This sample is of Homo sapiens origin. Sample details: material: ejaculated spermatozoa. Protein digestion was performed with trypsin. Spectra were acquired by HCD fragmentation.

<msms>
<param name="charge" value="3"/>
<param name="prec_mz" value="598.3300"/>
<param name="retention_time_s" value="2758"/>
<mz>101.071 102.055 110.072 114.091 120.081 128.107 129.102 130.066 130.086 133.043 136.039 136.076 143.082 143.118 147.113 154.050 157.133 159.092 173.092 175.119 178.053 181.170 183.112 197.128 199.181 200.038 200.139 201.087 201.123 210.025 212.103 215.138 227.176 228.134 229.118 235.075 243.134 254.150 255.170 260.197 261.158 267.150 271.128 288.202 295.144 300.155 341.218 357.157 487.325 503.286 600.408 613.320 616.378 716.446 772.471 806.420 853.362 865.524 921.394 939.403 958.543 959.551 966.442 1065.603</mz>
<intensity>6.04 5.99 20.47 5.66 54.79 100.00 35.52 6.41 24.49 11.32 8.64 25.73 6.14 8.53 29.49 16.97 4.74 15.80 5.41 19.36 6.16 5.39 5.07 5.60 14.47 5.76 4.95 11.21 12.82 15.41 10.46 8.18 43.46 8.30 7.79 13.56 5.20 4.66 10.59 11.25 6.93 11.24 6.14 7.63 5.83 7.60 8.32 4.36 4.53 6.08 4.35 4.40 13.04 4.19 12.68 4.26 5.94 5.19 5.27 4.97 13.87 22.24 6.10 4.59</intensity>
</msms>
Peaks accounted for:
mz,ion
147.113,y1
260.197,y2
487.325,y4
600.408,y5
865.524,y7
1065.603,y9
613.320,y10^2
255.170,b2
129.102,y1-18
130.086,y1-17
128.107,a1
227.176,a2
300.155,int. VEA
341.218,int. INL
101.071,Q immonium
102.055,E immonium
110.072,H immonium
133.043,C(cam) immonium
ID: [Acetyl]-LVEALC[Carbamidomethyl]AEHQINLIK (0.90)
Molecular formula: C79H133N21O24S
Mass error: +7.2 ppm
Protein match: Small ribosomal subunit protein eS12 (RPS12, P25398)
Observed mass: 1791.968 Da
Residues the ladder does not order: L1-V2, E3-L5, A7-E8, H9-Q10, N12-L13